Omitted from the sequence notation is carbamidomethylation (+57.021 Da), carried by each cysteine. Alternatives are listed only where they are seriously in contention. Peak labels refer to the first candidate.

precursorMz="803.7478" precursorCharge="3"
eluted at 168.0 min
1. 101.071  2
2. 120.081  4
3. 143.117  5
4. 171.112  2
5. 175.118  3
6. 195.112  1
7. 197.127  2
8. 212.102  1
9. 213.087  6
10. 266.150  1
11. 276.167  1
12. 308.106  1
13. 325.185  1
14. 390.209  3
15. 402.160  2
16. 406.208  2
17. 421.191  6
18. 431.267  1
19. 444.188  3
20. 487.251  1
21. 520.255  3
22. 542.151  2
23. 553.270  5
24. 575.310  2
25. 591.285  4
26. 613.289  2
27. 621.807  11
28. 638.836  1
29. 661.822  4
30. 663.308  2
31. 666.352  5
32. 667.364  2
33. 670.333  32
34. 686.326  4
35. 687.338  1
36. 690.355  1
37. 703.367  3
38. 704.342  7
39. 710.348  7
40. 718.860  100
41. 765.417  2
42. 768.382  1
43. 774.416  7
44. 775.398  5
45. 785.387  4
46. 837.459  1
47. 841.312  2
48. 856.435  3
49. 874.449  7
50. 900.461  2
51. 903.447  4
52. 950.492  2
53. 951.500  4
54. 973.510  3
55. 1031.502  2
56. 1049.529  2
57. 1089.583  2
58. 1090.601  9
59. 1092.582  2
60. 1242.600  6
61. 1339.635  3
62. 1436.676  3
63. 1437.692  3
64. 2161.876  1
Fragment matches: 101.07 is Q immonium, 120.08 is F immonium, 143.12 is a2, 171.11 is b2, 175.12 is y1, 195.11 is internal-PP, 197.13 is internal-VP, 212.10 is internal-PN, 276.17 is y2, 308.11 is internal-CF, 406.21 is internal-PPPN, 421.19 is internal-CFL, 444.19 is internal-PSVC, 520.26 is internal-VCFL, 575.31 is y5, 613.29 is y11-NH3++, 621.81 is y11++, 661.82 is y12-NH3++, 663.31 is internal-PPPNQE, 670.33 is y12++, 703.37 is y6, 704.34 is internal-PSVCFL, 710.35 is y13-NH3++, 718.86 is y13++, 768.38 is y14++, 774.42 is y7, 856.44 is b8-H2O, 874.45 is b8, 903.45 is y8, 973.51 is b9, 1031.50 is y9, 1242.60 is y11, 1339.64 is y12, 1436.68 is y13
Match: AVPSVCFLVPPPNQEAQEAVTR
Chance of being right: 99%
Calculated monoisotopic mass: 2408.2158 Da
Explained intensity: 75%
Bonds covered: 12 of 21
From protein: Plectin (PLEC, Q15149)
Observed mass: 2408.222 Da
Order not shown by the fragments: A1-V2, P3-L8, P12-N13, E18-V20

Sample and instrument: Organism(s): Homo sapiens. Sample conditions: material: colorectal tissue, microdissected cells (FFPE); clinical group: adenoma. Precursors were fragmented using HCD.